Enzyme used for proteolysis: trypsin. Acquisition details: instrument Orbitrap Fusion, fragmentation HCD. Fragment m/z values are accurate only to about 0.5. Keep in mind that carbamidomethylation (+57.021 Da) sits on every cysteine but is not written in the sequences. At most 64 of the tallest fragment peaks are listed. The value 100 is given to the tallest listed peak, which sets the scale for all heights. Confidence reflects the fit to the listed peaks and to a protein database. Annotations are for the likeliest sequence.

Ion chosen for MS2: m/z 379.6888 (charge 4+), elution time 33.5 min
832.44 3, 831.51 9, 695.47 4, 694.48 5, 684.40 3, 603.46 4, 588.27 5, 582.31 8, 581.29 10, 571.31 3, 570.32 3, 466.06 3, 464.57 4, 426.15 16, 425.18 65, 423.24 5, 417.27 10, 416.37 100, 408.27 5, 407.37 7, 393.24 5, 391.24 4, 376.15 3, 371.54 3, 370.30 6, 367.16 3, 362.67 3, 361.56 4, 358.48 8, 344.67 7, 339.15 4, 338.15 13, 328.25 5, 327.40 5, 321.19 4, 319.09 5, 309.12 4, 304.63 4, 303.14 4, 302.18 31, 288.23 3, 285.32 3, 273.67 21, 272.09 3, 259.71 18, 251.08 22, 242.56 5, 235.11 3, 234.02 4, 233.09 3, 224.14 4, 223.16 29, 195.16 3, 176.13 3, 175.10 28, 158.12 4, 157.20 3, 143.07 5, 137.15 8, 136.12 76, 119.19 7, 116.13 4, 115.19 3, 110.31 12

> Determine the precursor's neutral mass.
Subtract 1.00728 from the m/z and multiply the result by 4: 1514.726 Da.

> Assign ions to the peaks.
175.10 is y1, 338.15 is y2, 425.18 is y3, 588.27 is y4, 251.08 is b2, 273.67 is b5++, 302.18 is b6++, 831.51 is b8, 416.37 is b8++, 233.09 is b2-H2O, 223.16 is a2, 358.48 is b7++ or b10-H2O+++, 136.12 is imm Y, 426.15 is y3 M+1, 832.44 is b8 M+1

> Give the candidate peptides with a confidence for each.
HLGTHGLDPYSYR
Estimated probability: 0.99
Alternative assignments: none close

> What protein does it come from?
MucR family transcriptional regulator (BK022_02285, A0A1S1PA01), residues 94 to 106.

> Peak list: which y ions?
y1, y2, y3 and y4.

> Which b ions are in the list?
b2, b5, b6 and b8.

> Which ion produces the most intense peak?
At m/z 416.37: b8++, corresponding to the first 8 residues (HLGTHGLD), charge 2+.